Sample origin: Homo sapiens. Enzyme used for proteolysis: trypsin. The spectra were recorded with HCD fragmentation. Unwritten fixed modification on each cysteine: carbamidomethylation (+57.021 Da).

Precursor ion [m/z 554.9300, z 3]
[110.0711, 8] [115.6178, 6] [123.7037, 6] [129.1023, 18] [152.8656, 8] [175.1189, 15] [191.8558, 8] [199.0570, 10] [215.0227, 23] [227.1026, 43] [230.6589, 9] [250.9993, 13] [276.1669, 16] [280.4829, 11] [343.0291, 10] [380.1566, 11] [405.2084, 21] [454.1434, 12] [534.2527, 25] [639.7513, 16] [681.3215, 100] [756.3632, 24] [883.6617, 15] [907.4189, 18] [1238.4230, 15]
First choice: VDKGAGNNPEFEETR
Match confidence: 90%
Alternatives: none close
Chemical formula: C69H107N21O27 | Mass error: +2.2 ppm | Explained intensity: 57% | Bonds covered: 6 of 14 | Source protein: LIM domain-containing protein 1 (LIMD1, Q9UGP4) | Precursor neutral mass: 1661.768 Da
Peak annotations:
ion	m/z
y1	175.12
int PE	227.10
y2	276.17
y3	405.21
y4	534.25
y5	681.32
b8	756.36
y7	907.42